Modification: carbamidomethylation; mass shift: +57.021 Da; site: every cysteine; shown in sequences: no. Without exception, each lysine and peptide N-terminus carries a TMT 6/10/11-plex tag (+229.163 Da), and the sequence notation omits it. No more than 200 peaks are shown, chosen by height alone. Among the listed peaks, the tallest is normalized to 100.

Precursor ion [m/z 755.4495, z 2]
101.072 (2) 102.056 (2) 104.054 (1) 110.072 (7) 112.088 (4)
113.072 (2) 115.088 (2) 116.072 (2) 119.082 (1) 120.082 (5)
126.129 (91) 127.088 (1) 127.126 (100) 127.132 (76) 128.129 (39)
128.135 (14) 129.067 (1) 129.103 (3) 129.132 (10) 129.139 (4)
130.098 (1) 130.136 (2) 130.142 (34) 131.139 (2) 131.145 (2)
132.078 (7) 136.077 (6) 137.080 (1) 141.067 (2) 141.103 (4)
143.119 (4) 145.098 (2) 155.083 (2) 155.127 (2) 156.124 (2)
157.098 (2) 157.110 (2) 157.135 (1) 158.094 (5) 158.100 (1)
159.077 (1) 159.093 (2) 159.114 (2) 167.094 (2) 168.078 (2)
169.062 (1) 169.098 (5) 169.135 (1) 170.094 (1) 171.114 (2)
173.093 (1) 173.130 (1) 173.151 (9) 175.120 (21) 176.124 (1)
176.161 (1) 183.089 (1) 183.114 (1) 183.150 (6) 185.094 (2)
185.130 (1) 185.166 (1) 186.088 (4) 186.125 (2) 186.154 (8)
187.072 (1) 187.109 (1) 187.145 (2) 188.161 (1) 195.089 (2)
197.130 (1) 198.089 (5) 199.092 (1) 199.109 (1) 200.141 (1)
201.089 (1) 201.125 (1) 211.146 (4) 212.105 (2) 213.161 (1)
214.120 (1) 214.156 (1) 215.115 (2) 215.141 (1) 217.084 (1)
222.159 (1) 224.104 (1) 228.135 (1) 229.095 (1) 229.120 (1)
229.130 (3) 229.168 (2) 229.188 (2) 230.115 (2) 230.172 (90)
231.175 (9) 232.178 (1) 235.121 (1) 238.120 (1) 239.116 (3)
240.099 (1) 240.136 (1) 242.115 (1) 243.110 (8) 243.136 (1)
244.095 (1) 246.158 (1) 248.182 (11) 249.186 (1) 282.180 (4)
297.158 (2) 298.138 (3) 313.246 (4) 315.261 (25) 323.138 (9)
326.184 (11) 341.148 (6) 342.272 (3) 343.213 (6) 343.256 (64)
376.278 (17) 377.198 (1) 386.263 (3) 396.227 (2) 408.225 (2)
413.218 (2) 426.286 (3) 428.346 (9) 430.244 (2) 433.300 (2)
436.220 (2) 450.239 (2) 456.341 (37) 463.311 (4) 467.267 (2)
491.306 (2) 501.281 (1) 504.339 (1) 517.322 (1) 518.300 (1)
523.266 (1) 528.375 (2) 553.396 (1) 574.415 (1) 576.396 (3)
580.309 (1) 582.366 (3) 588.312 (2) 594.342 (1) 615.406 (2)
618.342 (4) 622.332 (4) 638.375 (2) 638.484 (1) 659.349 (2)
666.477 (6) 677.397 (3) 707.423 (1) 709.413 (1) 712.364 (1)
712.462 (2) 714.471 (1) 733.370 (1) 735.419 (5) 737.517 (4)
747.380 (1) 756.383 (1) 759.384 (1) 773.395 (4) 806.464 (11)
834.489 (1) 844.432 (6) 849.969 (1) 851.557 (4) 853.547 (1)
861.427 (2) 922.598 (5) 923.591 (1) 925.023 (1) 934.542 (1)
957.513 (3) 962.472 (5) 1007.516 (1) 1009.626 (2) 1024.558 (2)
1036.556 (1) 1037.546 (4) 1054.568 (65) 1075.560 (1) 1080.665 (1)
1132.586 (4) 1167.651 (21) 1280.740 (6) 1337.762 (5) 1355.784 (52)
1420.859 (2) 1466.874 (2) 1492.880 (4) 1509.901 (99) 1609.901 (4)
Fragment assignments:
- 112.088: immonium R-NH3
- 126.129: reporter ion
- 127.126: reporter ion
- 127.132: reporter ion
- 128.129: reporter ion
- 128.135: reporter ion
- 129.132: reporter ion
- 129.139: reporter ion
- 130.136: reporter ion
- 130.142: reporter ion
- 131.139: reporter ion
- 131.145: reporter ion
- 157.110: y1-H2O
- 158.094: y1-NH3
- 175.120: y1
- 176.124: y1 iso1
- 212.105: internal-ASA-H2O
- 229.130: y2-NH3
- 230.115: internal-ASA
- 230.172: intact tag
- 231.175: intact tag iso1
- 232.178: intact tag iso2
- 246.158: y2
- 282.180: internal-PLA
- 315.261: a1
- 326.184: y3-NH3
- 343.213: y3
- 343.256: b1
- 396.227: internal-PLAN
- 413.218: y4-NH3
- 428.346: a2
- 430.244: y4
- 456.341: b2
- 467.267: internal-PLANA
- 501.281: y5
- 553.396: b3
- 588.312: y6
- 638.484: a4
- 659.349: y7
- 666.477: b4
- 737.517: b5
- 773.395: y8
- 844.432: y9
- 851.557: b6
- 922.598: b7
- 957.513: y10
- 1009.626: b8
- 1036.556: y11-H2O
- 1037.546: y11-NH3
- 1054.568: y11
- 1080.665: b9
- 1167.651: y12
- 1509.901: p
Sequences that fit:
1. LLPLANASASPAR | 99%
Mods: only the fixed ones; Chemical formula: C64[13C]4H117N18[15N]O19; Monoisotopic mass: 1508.8878 Da; Precursor mass error: -2.2 ppm; Species: Cupriavidus necator; Residues whose order the peaks leave open: none

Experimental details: Sample: Cupriavidus necator H16. The sample: strain: H16; material: cells. Digestion of the proteins employed trypsin. Acquired on Q Exactive. Processing: isotope clusters collapsed and converted to charge 1; other peaks left as measured.